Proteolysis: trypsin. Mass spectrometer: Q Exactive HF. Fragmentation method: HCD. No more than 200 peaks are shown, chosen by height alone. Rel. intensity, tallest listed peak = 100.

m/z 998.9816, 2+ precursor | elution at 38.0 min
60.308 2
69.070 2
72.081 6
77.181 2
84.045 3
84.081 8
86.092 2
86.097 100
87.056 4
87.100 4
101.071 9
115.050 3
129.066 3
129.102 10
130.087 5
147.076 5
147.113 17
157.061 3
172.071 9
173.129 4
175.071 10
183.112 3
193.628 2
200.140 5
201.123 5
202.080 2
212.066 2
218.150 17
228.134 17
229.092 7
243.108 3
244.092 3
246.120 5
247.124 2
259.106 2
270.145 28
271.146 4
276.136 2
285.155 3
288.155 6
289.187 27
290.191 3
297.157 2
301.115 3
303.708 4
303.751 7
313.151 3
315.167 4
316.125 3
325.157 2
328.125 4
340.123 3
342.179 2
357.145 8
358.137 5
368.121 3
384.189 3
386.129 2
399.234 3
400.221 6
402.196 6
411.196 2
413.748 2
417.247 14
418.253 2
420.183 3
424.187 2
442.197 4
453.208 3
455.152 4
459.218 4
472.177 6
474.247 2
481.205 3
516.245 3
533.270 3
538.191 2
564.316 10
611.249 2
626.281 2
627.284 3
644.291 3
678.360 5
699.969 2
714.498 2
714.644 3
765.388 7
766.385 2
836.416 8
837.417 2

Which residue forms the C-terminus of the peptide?
K, lysine.

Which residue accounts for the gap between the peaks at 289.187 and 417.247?
The gap comes to 128.060. The residue that fits is glutamine (Q), residue mass 128.059.

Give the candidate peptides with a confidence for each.
SSINGGQDTTTVASNFQAAK
Probability: 99%

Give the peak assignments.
{"86.097": "imm. L/I", "270.145": "b3-18", "289.187": "y3", "218.150": "y2", "228.134": "internal IN", "147.113": "y1", "417.247": "y4", "564.316": "y5", "175.071": "b2", "129.102": "y1-18", "172.071": "internal NG", "101.071": "imm. Q", "836.416": "y8", "84.081": "imm. K-17", "229.092": "internal NGG", "765.388": "y7", "400.221": "y4-17", "72.081": "imm. V", "402.196": "b4", "288.155": "b3", "147.076": "a2", "200.140": "y2-18", "678.360": "y6", "201.123": "y2-17", "358.137": "internal GGQD", "130.087": "y1-17", "442.197": "b5-17", "87.100": "imm. L/I 13C", "87.056": "imm. N", "271.146": "b3-18 13C", "315.167": "internal SIN", "459.218": "b5", "516.245": "b6", "84.045": "imm. Q-17", "285.155": "internal ING", "399.234": "y4-18", "384.189": "b4-18", "243.108": "internal GGQ", "644.291": "b7", "157.061": "b2-18", "244.092": "internal QD", "115.050": "internal GG", "627.284": "b7-17", "290.191": "y3 13C", "301.115": "internal GQD", "626.281": "b7-18", "418.253": "y4 13C", "202.080": "internal SN", "766.385": "y7 13C", "837.417": "y8 13C", "276.136": "internal FQ", "297.157": "internal SIN-18", "342.179": "internal INGG"}